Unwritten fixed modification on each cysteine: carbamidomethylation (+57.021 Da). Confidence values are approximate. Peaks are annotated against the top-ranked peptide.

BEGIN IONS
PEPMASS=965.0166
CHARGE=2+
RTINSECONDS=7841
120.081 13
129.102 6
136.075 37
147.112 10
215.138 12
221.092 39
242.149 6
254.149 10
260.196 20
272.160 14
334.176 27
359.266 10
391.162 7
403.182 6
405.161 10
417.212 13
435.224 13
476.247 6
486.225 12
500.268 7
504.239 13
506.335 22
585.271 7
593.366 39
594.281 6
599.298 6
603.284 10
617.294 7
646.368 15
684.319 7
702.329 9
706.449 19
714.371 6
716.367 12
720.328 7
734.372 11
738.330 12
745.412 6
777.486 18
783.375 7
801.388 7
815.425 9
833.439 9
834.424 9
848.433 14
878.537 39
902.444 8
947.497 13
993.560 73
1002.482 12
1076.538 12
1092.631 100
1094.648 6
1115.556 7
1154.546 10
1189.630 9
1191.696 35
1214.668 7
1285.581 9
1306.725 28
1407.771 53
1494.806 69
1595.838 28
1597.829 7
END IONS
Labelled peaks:
m/z 147.112: y_1 +K
m/z 260.196: y_2 +I
m/z 359.266: y_3 +V
m/z 506.335: y_4 +F
m/z 593.366: y_5 +S
m/z 706.449: y_6 +L
m/z 777.486: y_7 +A
m/z 878.537: y_8 +T
m/z 993.560: y_9 +D
m/z 1092.631: y_10 +V
m/z 1191.696: y_11 +V
m/z 1306.725: y_12 +D
m/z 1407.771: y_13 +T
m/z 1494.806: y_14 +S
m/z 1595.838: y_15 +T
m/z 221.092: b_2 +YG
m/z 334.176: b_3 +L
m/z 435.224: b_4 +T
m/z 738.330: b_7 +STD
m/z 129.102: y_1-H2O
m/z 417.212: b_4-H2O
m/z 215.138: LT internal
m/z 254.149: GLT-H2O internal
m/z 272.160: GLT internal
m/z 403.182: STDV internal
m/z 405.161: TSTD internal
m/z 120.081: immonium F
m/z 136.075: immonium Y
Best match: YGLTSTDVVDTALSFVIK
Confidence: 0.99
Next best: none
PTMs: none; Cleavages seen: 16 of 17; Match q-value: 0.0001; Protein's organism: Staphylococcus aureus; Precursor neutral mass: 1928.019 Da; Cleavage: one end was not made by the enzyme

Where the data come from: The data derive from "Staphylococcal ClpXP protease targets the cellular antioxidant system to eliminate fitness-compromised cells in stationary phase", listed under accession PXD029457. Sample origin: Staphylococcus aureus. 100 µg protein reduced (DTT), alkylated (iodoacetamide), trypsin digested, C18 cleaned; 500 ng on 50 cm PepMap C18 nanoLC, 155 min gradient; Orbitrap Fusion Lumos DDA, HCD, MS1 120k, MS2 30k. The protease used was trypsin. Source instrument: Orbitrap Fusion Lumos.